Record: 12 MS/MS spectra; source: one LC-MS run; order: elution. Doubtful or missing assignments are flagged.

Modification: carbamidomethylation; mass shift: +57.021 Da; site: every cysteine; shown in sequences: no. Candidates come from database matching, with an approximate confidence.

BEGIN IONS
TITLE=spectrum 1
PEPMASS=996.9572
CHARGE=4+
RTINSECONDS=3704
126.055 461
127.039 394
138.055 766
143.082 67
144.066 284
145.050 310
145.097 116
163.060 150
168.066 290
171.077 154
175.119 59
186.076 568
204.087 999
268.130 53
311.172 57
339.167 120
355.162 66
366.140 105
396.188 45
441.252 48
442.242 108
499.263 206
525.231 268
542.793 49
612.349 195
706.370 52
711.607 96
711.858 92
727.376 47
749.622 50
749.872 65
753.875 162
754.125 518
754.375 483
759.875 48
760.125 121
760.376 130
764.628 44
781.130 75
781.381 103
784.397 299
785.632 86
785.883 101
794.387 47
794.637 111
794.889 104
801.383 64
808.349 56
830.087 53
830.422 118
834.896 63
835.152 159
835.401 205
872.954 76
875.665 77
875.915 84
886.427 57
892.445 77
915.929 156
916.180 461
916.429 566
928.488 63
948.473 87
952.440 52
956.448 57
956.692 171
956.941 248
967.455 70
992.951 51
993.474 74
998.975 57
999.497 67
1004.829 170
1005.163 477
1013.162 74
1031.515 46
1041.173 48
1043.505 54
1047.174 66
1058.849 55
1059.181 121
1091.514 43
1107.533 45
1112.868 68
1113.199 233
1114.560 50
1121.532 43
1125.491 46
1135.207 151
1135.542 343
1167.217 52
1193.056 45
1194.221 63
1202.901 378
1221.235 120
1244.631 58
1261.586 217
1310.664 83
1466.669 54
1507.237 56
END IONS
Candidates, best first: not identified
Observed mass: 3983.800 Da

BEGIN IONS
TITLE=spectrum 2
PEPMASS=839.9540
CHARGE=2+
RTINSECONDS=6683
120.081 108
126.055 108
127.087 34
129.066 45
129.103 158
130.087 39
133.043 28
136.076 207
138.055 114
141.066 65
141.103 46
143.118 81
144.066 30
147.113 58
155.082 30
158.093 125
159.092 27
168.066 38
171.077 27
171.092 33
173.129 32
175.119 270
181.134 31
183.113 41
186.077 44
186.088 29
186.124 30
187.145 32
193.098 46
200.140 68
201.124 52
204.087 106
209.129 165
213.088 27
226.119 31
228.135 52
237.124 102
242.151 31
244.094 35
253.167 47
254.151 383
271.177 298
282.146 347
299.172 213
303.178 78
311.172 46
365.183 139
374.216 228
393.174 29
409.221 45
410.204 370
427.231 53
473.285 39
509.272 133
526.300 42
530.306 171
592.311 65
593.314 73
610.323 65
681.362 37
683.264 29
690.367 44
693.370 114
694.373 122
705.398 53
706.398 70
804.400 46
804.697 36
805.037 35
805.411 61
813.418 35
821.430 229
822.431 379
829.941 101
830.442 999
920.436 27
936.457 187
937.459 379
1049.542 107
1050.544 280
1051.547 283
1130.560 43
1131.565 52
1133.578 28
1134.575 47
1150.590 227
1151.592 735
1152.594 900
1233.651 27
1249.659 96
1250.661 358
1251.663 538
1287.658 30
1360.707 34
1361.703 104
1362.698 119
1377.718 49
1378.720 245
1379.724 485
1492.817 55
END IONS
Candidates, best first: unassigned
Observed mass: 1677.893 Da

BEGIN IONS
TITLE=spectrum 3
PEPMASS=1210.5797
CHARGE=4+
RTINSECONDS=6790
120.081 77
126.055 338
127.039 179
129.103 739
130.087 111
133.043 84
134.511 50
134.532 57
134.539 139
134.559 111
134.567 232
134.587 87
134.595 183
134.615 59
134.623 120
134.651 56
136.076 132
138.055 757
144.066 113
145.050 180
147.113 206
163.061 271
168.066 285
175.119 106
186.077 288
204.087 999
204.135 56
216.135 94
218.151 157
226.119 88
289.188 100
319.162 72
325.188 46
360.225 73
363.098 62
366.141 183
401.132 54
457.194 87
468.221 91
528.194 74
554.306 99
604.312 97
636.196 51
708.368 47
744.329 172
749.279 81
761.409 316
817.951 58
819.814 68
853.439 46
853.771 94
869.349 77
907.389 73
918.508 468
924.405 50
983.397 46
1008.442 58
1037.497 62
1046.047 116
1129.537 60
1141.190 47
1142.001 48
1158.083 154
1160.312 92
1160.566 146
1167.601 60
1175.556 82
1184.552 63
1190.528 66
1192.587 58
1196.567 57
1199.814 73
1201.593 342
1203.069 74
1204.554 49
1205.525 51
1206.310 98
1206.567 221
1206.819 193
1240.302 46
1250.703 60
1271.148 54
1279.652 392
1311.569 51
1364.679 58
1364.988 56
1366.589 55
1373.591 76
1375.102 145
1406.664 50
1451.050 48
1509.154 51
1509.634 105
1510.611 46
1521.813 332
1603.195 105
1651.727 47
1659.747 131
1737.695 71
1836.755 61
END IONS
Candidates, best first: unknown
Observed mass: 4838.290 Da

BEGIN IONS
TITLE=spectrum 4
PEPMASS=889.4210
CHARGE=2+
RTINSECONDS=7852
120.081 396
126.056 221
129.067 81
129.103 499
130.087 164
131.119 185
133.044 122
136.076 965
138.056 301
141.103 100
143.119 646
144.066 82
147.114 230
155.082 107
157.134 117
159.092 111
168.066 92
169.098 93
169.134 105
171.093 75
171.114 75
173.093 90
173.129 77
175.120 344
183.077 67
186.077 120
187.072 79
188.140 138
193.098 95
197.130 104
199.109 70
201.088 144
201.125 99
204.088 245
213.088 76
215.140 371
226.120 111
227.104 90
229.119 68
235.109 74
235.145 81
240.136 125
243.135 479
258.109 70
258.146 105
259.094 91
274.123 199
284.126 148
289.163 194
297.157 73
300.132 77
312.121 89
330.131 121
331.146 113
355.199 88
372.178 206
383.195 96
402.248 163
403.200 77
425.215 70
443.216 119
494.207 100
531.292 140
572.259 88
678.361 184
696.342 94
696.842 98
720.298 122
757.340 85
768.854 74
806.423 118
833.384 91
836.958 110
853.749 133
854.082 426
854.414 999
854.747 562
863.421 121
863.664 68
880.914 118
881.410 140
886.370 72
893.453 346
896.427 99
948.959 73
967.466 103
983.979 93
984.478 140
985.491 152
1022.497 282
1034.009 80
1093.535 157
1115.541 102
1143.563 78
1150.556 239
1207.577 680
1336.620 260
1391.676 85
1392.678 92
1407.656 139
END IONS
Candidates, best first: unidentified
Observed mass: 1776.827 Da
A peptide near this m/z would explain some peaks: LEEAEGGAESQFEINR, 2+, precursor 889.92. Ions: 175.120 is y1, 243.135 is b2, 289.163 is y2, 372.178 is b3, 402.248 is y3, 443.216 is b4, 531.292 is y4, 572.259 is b5, 678.361 is y5, 757.340 is b8, 893.453 is y7, 1022.497 is y8, 1150.556 is y10, 1207.577 is y11, 1336.620 is y12, 1407.656 is y13

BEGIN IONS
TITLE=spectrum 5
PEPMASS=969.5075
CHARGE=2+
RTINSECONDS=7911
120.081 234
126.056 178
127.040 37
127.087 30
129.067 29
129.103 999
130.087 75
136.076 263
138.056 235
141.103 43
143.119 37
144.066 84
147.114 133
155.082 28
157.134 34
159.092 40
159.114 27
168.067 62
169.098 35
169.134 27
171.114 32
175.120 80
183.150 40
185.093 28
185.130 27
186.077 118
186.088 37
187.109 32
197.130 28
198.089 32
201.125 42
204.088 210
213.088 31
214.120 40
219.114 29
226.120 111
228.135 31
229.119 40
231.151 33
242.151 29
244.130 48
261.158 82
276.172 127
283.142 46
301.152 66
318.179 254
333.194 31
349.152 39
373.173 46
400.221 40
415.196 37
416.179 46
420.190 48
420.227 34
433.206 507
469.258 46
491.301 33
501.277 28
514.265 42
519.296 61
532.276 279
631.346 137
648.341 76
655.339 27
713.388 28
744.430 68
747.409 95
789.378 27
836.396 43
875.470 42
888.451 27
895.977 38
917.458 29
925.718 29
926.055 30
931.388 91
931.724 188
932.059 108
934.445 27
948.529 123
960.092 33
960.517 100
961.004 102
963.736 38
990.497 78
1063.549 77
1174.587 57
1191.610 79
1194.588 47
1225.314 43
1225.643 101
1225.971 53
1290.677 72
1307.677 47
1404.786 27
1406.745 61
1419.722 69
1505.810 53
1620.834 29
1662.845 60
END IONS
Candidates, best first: unassigned
Observed mass: 1937.000 Da

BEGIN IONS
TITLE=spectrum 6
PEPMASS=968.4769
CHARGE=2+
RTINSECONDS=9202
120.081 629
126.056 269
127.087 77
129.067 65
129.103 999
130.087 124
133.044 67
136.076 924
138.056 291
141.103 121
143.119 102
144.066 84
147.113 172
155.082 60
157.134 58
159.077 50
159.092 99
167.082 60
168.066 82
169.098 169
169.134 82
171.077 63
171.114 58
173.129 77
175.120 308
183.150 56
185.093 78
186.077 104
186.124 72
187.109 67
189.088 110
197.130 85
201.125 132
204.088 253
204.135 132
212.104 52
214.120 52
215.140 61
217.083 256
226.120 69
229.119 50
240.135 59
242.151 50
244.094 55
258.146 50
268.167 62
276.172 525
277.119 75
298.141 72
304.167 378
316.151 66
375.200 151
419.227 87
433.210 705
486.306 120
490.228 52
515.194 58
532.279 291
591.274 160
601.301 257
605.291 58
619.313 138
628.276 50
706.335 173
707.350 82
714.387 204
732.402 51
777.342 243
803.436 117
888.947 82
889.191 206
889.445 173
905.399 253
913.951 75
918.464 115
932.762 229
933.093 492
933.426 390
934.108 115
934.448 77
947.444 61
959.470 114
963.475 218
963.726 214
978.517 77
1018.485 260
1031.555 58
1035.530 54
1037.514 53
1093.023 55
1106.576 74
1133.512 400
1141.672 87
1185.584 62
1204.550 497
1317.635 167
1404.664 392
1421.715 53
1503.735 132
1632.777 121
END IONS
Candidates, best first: unidentified
Observed mass: 1934.939 Da

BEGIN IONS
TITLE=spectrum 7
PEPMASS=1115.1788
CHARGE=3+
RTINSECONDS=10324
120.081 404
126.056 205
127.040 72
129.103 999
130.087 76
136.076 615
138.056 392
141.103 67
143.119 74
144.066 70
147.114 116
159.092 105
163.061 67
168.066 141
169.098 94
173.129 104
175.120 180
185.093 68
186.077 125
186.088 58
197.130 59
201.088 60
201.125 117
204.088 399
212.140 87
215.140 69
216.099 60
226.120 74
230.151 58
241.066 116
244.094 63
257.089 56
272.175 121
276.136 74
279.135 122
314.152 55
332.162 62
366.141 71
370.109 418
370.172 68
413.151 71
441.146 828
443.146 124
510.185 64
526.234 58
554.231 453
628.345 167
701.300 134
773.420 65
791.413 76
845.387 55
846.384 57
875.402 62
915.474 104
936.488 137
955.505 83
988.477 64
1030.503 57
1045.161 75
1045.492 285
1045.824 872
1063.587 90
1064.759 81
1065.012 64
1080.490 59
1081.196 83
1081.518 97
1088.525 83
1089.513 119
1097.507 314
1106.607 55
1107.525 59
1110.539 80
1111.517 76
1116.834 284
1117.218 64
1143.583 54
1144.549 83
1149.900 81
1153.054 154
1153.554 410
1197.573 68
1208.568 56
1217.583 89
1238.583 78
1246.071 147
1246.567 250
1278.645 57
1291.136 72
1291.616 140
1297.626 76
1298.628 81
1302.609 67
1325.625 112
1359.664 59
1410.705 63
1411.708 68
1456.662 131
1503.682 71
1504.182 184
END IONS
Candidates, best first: unknown
Observed mass: 3342.515 Da

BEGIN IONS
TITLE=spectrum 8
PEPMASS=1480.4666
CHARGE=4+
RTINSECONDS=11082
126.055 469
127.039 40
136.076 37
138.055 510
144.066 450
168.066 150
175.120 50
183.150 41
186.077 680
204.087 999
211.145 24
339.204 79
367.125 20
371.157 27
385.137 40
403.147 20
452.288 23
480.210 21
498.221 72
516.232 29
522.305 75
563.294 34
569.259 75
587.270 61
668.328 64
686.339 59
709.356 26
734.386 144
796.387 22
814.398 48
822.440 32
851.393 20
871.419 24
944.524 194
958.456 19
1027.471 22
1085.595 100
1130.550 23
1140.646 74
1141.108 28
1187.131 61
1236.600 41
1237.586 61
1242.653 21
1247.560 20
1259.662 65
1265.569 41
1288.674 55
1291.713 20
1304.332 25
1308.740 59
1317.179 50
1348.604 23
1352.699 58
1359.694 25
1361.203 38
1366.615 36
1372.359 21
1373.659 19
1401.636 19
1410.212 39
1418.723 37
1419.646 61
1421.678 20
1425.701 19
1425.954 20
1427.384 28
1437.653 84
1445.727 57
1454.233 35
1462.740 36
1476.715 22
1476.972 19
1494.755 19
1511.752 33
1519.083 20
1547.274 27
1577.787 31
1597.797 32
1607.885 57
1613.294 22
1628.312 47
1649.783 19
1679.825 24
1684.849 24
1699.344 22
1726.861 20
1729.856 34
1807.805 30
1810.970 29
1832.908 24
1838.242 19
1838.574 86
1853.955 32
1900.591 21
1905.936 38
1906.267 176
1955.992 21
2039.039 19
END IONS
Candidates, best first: no confident match
Observed mass: 5917.837 Da

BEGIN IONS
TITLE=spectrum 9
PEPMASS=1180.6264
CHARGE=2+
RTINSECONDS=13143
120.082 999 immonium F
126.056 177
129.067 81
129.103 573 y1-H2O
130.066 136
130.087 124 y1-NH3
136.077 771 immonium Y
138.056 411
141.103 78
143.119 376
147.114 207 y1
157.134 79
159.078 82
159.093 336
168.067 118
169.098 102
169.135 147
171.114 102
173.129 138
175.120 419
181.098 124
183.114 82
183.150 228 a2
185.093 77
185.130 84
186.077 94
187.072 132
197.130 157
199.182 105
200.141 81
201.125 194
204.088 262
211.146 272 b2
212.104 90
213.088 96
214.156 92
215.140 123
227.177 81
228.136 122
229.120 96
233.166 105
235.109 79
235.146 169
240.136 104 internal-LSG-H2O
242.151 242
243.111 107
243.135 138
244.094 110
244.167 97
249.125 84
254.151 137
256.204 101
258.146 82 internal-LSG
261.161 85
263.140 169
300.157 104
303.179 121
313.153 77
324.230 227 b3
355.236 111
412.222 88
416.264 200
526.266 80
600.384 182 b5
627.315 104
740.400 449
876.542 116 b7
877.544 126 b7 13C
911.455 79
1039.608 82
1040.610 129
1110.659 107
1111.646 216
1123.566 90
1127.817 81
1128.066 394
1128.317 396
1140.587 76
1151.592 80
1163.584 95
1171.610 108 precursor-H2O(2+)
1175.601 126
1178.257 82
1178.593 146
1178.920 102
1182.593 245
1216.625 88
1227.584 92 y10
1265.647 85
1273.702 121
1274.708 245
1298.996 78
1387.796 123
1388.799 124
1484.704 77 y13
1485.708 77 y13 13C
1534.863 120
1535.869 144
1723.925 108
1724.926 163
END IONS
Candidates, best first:
* LPLLYYLSGLTCSEQNFITK (prob. 30%)
Observed mass: 2359.238 Da

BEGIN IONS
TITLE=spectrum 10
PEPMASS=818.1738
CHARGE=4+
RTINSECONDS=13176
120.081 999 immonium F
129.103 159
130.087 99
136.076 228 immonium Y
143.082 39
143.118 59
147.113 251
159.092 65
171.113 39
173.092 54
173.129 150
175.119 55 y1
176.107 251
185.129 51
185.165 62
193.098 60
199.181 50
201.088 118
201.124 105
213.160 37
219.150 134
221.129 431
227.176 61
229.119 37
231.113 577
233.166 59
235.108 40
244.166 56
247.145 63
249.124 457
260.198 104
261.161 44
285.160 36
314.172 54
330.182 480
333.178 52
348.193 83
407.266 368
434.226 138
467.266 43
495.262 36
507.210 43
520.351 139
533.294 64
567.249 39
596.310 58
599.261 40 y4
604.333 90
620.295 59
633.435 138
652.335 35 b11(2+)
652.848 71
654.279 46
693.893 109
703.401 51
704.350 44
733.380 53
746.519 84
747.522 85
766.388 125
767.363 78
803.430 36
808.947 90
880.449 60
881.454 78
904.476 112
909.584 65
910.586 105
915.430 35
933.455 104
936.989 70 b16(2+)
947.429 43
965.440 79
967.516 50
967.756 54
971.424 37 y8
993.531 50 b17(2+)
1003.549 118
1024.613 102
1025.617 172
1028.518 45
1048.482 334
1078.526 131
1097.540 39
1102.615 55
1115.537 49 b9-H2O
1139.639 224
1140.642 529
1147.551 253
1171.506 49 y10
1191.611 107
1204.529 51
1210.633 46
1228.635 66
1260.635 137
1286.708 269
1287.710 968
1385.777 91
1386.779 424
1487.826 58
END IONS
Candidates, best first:
* FRPIHDFGYVALDIIDLIAEDSGIYTCR (prob. 45%)
Observed mass: 3268.666 Da
Probably mixed in: FTVFDDYILIFIK, 2+, precursor 817.46. Ions: 147.113 is y1, 249.124 is b2, 260.198 is y2, 348.193 is b3, 407.266 is y3, 495.262 is b4, 520.351 is y4, 633.435 is y5, 746.519 is y6, 909.584 is y7, 1024.613 is y8, 1139.639 is y9, 1286.708 is y10, 1385.777 is y11

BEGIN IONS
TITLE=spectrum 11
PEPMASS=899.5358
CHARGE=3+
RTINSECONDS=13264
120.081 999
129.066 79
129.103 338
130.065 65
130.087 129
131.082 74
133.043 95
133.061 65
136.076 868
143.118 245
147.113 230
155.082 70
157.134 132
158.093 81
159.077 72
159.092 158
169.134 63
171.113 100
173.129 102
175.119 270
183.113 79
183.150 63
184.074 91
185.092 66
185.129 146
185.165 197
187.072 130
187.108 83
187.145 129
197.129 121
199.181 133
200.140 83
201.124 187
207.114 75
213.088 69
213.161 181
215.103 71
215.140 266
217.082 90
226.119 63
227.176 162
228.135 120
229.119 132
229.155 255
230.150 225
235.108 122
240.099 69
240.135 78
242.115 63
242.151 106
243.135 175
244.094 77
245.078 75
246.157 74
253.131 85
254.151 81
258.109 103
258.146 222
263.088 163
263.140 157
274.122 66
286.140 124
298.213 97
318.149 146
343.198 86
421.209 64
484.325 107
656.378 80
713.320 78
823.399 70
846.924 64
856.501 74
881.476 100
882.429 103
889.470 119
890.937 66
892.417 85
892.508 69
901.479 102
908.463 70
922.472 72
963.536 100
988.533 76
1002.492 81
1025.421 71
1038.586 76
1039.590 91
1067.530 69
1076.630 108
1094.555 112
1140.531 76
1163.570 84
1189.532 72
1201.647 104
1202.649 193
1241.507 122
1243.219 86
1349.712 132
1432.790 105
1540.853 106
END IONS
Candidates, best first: none found
Observed mass: 2695.586 Da

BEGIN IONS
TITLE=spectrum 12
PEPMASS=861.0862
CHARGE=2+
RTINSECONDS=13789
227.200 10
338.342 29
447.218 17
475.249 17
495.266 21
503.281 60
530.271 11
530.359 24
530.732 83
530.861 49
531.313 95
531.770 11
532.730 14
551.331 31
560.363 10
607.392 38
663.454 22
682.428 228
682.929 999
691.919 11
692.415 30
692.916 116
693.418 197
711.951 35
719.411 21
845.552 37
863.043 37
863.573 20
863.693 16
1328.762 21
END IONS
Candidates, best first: unidentified
Observed mass: 1720.158 Da

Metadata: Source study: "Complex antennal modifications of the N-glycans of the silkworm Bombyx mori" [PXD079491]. The specimen is from Bombyx mori. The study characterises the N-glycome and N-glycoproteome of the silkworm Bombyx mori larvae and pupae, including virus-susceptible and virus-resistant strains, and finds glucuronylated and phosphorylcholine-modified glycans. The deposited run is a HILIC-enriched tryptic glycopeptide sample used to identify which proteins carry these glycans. The sample: extract: HILIC glycopeptide enrichment, trypsin in-solution digest. Protease for the digest: trypsin. Fragmentation was carried out by HCD, with Q Exactive HF as the instrument.